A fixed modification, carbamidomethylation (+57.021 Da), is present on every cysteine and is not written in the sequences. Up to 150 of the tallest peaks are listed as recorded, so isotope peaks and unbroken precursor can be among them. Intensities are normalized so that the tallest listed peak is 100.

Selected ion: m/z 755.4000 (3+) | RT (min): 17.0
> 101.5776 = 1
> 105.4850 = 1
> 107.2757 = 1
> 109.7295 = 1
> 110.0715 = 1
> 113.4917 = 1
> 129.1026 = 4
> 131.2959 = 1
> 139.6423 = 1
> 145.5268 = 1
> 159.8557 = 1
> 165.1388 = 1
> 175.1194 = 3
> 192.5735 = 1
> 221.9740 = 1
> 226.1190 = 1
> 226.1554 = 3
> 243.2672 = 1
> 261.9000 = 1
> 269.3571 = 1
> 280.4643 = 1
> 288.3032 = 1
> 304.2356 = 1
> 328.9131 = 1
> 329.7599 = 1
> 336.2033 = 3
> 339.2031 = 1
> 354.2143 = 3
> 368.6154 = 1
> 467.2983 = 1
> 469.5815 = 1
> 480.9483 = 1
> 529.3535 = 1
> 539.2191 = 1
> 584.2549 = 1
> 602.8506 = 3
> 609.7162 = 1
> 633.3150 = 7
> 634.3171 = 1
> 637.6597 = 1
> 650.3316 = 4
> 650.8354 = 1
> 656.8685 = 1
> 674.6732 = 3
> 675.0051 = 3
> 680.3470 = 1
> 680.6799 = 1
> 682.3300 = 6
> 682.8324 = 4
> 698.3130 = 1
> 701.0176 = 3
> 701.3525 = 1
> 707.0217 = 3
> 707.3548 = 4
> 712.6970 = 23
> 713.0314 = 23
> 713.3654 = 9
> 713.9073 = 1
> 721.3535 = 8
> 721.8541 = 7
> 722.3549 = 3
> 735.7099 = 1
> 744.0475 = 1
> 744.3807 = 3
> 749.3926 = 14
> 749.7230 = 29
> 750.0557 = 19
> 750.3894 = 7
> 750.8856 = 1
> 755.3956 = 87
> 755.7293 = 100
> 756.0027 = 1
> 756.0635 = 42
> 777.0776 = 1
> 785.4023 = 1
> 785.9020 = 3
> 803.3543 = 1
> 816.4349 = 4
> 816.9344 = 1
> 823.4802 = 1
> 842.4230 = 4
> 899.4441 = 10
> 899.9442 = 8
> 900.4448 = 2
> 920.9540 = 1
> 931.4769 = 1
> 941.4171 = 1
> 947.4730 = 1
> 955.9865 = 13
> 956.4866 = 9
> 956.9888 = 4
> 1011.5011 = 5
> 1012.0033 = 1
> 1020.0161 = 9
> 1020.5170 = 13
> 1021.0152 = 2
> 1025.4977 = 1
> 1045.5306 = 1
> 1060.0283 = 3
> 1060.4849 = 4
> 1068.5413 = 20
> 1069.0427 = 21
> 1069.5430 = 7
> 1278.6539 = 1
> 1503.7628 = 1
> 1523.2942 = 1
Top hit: KPQLNNKPQRPSQN[+0.9840]GCQIR [highly likely, 95%]
Modified residues: deamidation on N14; Monoisotopic mass: 2263.1604 Da; Precursor mass error: +7.8 ppm; Share of listed intensity explained: 87%; Protein's organism: Homo sapiens; Observed mass: 2263.178 Da
Labelled peaks: 755.7293: prec+++ iso1; 755.3956: prec+++; 756.0635: prec+++ iso2; 749.7230: prec-NH3+++; 712.6970: y18+++; 713.0314: y18+++ iso1; 1069.0427: y18++ iso1; 1068.5413: y18++; 750.0557: prec-NH3+++ iso1; 749.3926: prec-H2O+++; 955.9865: y16++; 1020.5170: y17++ iso1; 899.4441: y15++; 713.3654: y18+++ iso2; 1020.0161: y17++; 956.4866: y16++ iso1; 721.3535: y12++; 899.9442: y15++ iso1; 721.8541: y12++ iso1; 633.3150: y5; 1069.5430: y18++ iso2; 750.3894: prec-NH3+++ iso2; 1011.5011: y17-NH3++; 842.4230: y14++; 956.9888: y16++ iso2; 816.4349: b14++; 1060.4849: y9; 226.1554: b2; 602.8506: b10++; 722.3549: y12++ iso2; 1060.0283: y18-NH3++; 354.2143: b3; 336.2033: b3-H2O; 175.1194: y1; 1021.0152: y17++ iso2; 900.4448: y15++ iso2; 816.9344: b14++ iso1; 637.6597: y16+++; 634.3171: y5 iso1; 680.3470: y17+++; 823.4802: b7; 1045.5306: b18++; 226.1190: internal-PQ; 680.6799: y17+++ iso1; 785.4023: y13++; 1012.0033: y17-NH3++ iso1; 947.4730: y16-NH3++; 339.2031: internal-PQL; 467.2983: b4

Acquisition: The sample was sourced from Homo sapiens. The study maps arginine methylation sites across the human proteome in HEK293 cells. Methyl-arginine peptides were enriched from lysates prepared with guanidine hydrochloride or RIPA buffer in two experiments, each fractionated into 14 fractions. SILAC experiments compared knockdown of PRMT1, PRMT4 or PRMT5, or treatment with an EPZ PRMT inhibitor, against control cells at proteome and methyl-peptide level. Proteins were cut into peptides with trypsin. Fragmentation was done with HCD.